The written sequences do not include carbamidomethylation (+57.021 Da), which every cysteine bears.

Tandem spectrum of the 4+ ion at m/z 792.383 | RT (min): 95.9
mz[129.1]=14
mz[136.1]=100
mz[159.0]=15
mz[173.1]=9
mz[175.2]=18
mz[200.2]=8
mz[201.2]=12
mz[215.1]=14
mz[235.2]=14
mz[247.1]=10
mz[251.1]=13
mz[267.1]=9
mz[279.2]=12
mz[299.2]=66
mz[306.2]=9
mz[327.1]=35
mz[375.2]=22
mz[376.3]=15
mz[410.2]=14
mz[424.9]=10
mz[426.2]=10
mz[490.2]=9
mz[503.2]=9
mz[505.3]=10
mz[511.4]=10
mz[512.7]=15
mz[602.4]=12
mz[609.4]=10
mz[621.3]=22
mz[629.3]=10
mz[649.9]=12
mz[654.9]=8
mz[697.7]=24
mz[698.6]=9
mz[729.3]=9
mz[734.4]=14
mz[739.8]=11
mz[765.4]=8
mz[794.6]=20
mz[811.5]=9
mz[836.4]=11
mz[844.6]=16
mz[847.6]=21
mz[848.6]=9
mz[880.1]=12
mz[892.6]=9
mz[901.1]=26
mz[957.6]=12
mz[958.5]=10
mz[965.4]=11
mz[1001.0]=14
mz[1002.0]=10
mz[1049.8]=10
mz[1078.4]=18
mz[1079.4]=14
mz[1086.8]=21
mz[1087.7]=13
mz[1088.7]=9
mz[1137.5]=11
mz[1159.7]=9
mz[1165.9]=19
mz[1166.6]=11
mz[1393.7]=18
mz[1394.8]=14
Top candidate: YYMDYTGTGNSLNVGHPHALQLIMDSLR
How sure: 99%
Explained intensity: 49%; Backbone bonds with an ion: 16 of 27; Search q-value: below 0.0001; Protein: Glycogen debranching enzyme GlgX (glgX, I7GFV2); Position in protein: 306-333; Protein's organism: Mycolicibacterium smegmatis; Precursor neutral mass: 3165.503 Da; Order not fixed by the main ion series: M3-T6, G7-T8, G9-N10, N13-V14, G15-H16, P17-H18, L20-Q21, S26-L27
Ion assignments:
- 175.2: y1
- 375.2: y3
- 490.2: y4
- 621.3: y5
- 734.4: y6
- 847.6: y7
- 1088.7: y9
- 1159.7: y10
- 1393.7: y12
- 794.6: y14++
- 901.1: y16++
- 957.6: y17++
- 1001.0: y18++
- 1086.8: y20++
- 1165.9: y22++
- 327.1: b2
- 299.2: a2
- 136.1: immonium Y
- 848.6: y7 isotope
- 1394.8: y12 isotope

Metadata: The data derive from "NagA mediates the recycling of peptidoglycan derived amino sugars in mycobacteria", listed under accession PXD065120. Material from Mycolicibacterium smegmatis was analysed. Cells grown in 7H9 to OD600 0.8, lysed by lysozyme, bead-beating and sonication; proteins run briefly on SDS-PAGE, in-gel trypsin digestion; nanoLC on Orbitrap Fusion, HCD, label-free. Experimental condition: material: whole cells; medium: Middlebrook 7H9; time: mid-exponential phase (OD600 0.8); genotype: wild type. Proteins were cut into peptides with trypsin. MS/MS acquired on Orbitrap Fusion. Expect fragment mass errors of up to 0.5 m/z.